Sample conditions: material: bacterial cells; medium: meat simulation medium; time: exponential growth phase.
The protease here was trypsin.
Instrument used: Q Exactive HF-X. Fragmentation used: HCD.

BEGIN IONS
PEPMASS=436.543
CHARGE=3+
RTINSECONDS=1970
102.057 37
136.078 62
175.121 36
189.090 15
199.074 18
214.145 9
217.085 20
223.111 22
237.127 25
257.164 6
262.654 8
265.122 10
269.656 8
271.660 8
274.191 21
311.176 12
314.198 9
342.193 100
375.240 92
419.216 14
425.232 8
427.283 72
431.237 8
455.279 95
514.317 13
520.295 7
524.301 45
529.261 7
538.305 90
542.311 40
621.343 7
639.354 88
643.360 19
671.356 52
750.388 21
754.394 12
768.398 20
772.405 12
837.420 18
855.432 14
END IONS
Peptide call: SYPMNQHGFAR
Confidence: 0.60
Measured neutral mass: 1306.607 Da
Fragment ions:
* 136.078 = imm. Y
* 175.121 = y1
* 223.111 = a2
* 529.261 = y9^2